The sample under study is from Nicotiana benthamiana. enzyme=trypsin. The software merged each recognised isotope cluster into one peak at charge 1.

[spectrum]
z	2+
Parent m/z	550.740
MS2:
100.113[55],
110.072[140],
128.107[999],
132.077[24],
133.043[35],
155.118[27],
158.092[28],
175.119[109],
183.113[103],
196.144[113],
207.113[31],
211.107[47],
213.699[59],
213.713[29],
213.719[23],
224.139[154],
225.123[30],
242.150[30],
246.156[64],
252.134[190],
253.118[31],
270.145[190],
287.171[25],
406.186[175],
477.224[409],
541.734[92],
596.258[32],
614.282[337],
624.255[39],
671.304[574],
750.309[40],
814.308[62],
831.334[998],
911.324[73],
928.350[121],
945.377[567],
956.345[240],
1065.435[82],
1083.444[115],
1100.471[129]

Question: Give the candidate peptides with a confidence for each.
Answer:
* (+42.01)-INC(+57.02)GHAC(+57.02)AR (85%)
* something else (15%)

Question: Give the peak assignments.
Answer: immonium H 110.072, a1 128.107, immonium C(cam) 133.043, y1-NH3 158.092, y1 175.119, a2 242.150, y2 246.156, b2-H2O 252.134, b2-NH3 253.118, b2 270.145, y3 406.186, y4 477.224, parent-H2O²⁺ 541.734, a5 596.258, y5 614.282, b5 624.255, y6 671.304, y7-NH3 814.308, y7 831.334, y8-NH3 928.350, y8 945.377, parent 1100.471

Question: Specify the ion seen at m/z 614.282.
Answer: For m/z 614.282, the assignment is y5: the last 5 residues (HACAR), charge 1+.

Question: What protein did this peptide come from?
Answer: Gibberellin-regulated protein 9-like (LOC104244441, A0A1U7Y894, Nicotiana sylvestris), residues 82 to 90 (shared; other genes: 1).

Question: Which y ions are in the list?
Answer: y1, y2, y3, y4, y5, y6, y7 and y8.

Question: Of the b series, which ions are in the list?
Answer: b2 and b5.